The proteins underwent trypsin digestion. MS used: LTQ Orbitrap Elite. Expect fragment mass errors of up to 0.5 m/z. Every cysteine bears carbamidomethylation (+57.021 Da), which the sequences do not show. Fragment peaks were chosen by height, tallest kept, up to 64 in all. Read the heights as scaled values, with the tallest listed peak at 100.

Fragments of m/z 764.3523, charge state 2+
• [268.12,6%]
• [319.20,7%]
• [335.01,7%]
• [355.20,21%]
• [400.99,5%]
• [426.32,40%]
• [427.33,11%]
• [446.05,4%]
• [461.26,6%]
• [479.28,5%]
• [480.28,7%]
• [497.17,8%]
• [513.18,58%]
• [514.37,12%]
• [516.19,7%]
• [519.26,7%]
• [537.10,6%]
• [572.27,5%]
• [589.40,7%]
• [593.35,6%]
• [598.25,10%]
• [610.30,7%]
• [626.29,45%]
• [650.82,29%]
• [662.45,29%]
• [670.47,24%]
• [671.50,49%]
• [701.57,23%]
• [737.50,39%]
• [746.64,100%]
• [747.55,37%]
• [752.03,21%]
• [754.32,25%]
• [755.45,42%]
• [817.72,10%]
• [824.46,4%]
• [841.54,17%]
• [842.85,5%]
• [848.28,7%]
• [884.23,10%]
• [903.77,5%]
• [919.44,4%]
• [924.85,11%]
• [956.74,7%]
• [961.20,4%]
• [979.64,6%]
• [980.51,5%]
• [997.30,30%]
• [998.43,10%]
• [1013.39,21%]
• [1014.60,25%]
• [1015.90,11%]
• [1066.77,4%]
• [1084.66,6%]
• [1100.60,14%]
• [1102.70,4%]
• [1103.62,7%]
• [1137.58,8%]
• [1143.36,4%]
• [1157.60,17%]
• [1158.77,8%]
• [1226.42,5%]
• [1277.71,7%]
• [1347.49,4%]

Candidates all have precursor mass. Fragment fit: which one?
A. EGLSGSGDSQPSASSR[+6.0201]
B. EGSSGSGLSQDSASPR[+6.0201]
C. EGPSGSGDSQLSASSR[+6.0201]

EGPSGSGDSQLSASSR[+6.0201] (C). Matched b and y ion counts: 11 for A, 3 for B and 16 for C.

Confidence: 99%
Ion assignments: y2 (268.12); y3 (355.20); y4 (426.32); y4 M+1 (427.33); b6-H2O (497.17); y5 (513.18); y5 M+1 (514.37); b7 (572.27); y6 (626.29); y14-H2O 2+ (662.45); y14 2+ (671.50); y7-NH3 (737.50); y7 (754.32); prec-H2O 2+ (755.45); y8-NH3 (824.46); y8 (841.54); b10-H2O (884.23); b11-H2O (997.30); y10 (1013.39); b12-H2O (1084.66); y11 (1100.60); y12 (1157.60); y12 M+1 (1158.77); b15 (1347.49)